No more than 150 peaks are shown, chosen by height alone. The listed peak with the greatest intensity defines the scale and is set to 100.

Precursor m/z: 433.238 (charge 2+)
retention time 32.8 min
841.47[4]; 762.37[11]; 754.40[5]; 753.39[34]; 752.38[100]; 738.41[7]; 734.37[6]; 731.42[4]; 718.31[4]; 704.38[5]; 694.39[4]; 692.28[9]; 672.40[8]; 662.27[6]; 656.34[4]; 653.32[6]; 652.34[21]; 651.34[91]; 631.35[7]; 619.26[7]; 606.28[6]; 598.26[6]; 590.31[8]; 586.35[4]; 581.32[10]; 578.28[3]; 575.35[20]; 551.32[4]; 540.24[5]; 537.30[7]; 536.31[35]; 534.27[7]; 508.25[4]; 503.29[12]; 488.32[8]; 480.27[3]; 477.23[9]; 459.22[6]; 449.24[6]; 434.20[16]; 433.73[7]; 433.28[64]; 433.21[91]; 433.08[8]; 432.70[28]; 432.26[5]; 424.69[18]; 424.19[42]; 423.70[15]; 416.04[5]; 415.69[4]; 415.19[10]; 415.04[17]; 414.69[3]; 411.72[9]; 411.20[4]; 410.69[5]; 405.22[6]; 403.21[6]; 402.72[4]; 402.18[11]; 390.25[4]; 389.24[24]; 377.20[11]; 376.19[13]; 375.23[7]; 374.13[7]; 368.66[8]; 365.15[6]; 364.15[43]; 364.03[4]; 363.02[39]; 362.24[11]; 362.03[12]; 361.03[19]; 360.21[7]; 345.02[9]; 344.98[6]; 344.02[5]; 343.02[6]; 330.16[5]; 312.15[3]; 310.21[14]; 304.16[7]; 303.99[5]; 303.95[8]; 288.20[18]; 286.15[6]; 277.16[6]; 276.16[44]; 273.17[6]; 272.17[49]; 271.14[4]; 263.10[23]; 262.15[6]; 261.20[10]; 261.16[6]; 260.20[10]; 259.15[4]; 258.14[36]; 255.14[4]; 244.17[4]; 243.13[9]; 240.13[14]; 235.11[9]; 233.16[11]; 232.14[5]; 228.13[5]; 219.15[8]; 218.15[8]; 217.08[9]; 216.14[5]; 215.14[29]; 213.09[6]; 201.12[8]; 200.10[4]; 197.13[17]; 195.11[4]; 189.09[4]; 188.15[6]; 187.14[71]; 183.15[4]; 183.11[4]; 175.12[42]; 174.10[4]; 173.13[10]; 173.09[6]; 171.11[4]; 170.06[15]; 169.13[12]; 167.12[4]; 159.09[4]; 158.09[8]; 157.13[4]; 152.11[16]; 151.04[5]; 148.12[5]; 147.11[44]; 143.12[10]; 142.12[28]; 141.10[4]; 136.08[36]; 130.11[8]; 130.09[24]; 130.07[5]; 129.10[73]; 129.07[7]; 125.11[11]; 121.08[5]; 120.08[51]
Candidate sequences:
  LTDFLEK (0.50)
  LTDFIEK (0.50)
Mass alone cannot separate the I and L versions.
Precursor neutral mass: 864.461 Da
What each peak is for the leading candidate:
120.08	imm F
121.08	imm F isotope
129.10	y1-H2O
130.09	y1-NH3
130.11	y1-H2O isotope
147.11	y1
148.12	y1 isotope
187.14	a2
188.15	a2 isotope
197.13	b2-H2O
215.14	b2
216.14	b2 isotope
258.14	y2-H2O
259.15	y2-H2O isotope
276.16	y2
277.16	y2 isotope
312.15	b3-H2O
330.16	b3
364.15	internal-TDF
365.15	internal-TDF isotope
376.19	internal-DFL
389.24	y3
449.24	a4
459.22	b4-H2O
477.23	b4
536.31	y4
590.31	b5
651.34	y5
652.34	y5 isotope
734.37	y6-H2O
752.38	y6
753.39	y6 isotope
754.40	y6 2nd isotope

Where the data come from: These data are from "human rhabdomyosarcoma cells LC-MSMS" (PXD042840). The biological material was derived from Homo sapiens. The sample: strain: RD cell line; EV-A71 strain H; material: cells; medium: DMEM with 2% FBS; treatment: EV-A71 infection + vehicle (PBS); dose: MOI 0.01; time: 24 h. Proteins were subjected to digestion with trypsin. Data were collected with HCD fragmentation on Q Exactive HF.